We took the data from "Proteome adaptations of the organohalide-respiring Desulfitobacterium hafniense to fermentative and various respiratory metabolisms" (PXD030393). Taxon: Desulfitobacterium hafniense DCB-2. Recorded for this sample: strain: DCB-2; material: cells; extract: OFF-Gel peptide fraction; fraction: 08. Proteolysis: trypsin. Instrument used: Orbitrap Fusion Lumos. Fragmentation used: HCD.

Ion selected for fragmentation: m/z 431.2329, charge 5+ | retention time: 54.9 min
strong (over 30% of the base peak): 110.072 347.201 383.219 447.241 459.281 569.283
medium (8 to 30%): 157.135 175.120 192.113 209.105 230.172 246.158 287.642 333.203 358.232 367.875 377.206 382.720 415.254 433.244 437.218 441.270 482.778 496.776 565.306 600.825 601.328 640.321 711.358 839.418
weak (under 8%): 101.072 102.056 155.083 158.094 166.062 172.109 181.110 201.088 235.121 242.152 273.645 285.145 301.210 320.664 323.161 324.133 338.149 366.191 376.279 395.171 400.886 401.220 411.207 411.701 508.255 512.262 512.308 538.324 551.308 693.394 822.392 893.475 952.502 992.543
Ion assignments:
* 101.072 = imm Q
* 102.056 = imm E
* 110.072 = imm H
* 158.094 = y1-NH3
* 175.120 = y1
* 181.110 = internal HA-CO
* 192.113 = y3++
* 201.088 = internal AE
* 209.105 = internal HA
* 230.172 = whole tag
* 235.121 = internal PH
* 242.152 = internal LQ
* 246.158 = y2
* 285.145 = y5++
* 301.210 = b1
* 320.664 = y6++
* 324.133 = internal GEH
* 338.149 = internal HAE
* 347.201 = b5++
* 358.232 = b2
* 366.191 = y3-NH3
* 377.206 = b9+++
* 382.720 = b6++
* 383.219 = y3
* 395.171 = internal AGEH
* 400.886 = b10+++
* 401.220 = b10+++ 13C
* 411.207 = y8-H2O++
* 411.701 = y8-NH3++
* 437.218 = internal HAEV
* 441.270 = b3-H2O
* 447.241 = b7++
* 459.281 = b3
* 496.776 = b8++
* 512.262 = y4
* 538.324 = b4-H2O
* 565.306 = b9++
* 569.283 = y5
* 600.825 = b10++
* 601.328 = b10++ 13C
* 640.321 = y6
* 693.394 = b5
* 711.358 = y7
* 822.392 = y8-NH3
* 839.418 = y8
* 893.475 = b7
* 952.502 = y9
* 992.543 = b8
Peptide: (tmt)-AGTPHAEVHALQAAGEHAR [99%]
Modified residues: a TMT 6/10/11-plex tag on the N-terminus
Calculated monoisotopic mass: 2151.1136 Da
Precursor error: +6.7 ppm
Explained intensity: 86%
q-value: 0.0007
Observed mass: 2151.128 Da
Residues the ladder does not order: P4-H5